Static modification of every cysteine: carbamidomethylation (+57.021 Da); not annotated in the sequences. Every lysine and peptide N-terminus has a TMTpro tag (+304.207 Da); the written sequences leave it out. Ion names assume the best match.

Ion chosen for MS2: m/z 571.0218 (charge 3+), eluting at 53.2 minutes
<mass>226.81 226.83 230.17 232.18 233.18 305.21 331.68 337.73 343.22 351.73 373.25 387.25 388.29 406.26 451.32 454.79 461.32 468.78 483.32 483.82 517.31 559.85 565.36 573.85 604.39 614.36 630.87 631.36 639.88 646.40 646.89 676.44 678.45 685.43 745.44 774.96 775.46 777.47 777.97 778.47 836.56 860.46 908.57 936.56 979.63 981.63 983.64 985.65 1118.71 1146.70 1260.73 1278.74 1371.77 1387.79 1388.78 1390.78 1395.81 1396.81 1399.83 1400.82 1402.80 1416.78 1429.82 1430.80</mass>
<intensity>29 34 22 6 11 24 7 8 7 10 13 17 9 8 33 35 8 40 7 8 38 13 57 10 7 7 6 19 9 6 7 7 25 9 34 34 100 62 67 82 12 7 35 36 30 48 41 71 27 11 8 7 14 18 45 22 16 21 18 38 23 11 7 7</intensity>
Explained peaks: {"451.32": "y1+ +K", "565.36": "y2+ +N", "678.45": "y3+ +I", "461.32": "b1+ +R", "351.73": "b3++ +QL", "387.25": "b4++ +A", "936.56": "b5+ +Y", "468.78": "b5++", "517.31": "b6++ +P", "1146.70": "b7+ +I", "573.85": "b7++", "1260.73": "b8+ +N", "630.87": "b8++", "685.43": "b3-NH3+", "343.22": "b3-NH3++", "908.57": "a5+", "1118.71": "a7+", "305.21": "whole tag"}
First choice: RQLAYPINK (firm)
Molecular formula: C66[13C]14H133N17[15N]4O19 | Precursor error: -0.1 ppm | Matched intensity: 27% | Bond coverage: 7 of 8 | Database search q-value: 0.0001 | Stretches of unproven order: Q2-L3

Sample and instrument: For digestion, trypsin was used. MS instrument: Orbitrap Fusion Lumos.